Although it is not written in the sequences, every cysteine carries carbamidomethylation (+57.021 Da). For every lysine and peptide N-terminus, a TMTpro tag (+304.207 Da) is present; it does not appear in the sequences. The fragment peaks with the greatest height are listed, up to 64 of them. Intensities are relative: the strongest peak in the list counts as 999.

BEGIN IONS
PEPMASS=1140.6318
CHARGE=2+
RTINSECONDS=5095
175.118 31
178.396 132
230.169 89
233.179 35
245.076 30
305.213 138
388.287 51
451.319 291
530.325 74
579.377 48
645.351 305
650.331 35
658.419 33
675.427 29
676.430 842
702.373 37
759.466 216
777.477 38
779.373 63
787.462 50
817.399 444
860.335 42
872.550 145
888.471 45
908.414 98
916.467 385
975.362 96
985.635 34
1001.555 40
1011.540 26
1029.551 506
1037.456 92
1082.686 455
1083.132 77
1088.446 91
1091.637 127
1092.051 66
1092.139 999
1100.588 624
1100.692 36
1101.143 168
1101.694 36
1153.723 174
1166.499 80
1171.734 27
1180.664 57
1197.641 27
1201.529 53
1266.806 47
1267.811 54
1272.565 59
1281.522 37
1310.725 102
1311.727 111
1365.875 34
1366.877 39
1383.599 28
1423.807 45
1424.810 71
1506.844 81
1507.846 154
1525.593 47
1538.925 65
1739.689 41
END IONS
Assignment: PQDGDVIAPLIT[Phospho]PQK
Estimated confidence: high, 99%
PTMs: phosphorylation on T12
Formula: C87[13C]14H169N20[15N]4O32P
Mass error: +2.9 ppm
Cleavages seen: 13 of 14
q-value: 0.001
Organism: Homo sapiens
Measured neutral mass: 2279.249 Da
Stretches of unproven order: P1-Q2
Fragment ions: y1 = 451.319, y2 = 579.377, y3 = 676.430, y7 = 1180.664, b2 = 530.325, b3 = 645.351, b4 = 702.373, b5 = 817.399, b6 = 916.467, b7 = 1029.551, b8 = 1100.588, b9 = 1197.641, b10 = 1310.725, b11 = 1423.807, y3-H2O = 658.419, y4-H3PO4 = 759.466, y5-H3PO4 = 872.550, y6-H3PO4 = 985.635, y7-H3PO4 = 1082.686, y8-H3PO4 = 1153.723, y9-H3PO4 = 1266.806, y10-H3PO4 = 1365.875, b7-H2O = 1011.540, b12-H3PO4 = 1506.844, a6 = 888.471, a7 = 1001.555, precursor-H3PO4++ = 1091.637, cleaved tag = 305.213, y9-H3PO4 iso1 = 1267.811, b10 iso1 = 1311.727, y10-H3PO4 iso1 = 1366.877, b11 iso1 = 1424.810

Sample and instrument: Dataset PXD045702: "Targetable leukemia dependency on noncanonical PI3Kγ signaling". Taxon: Homo sapiens. Conditions of this sample: extract: phosphopeptide enrichment (Fe-NTA). Enzyme: trypsin. Instrument: Orbitrap Fusion Lumos; fragmentation: HCD.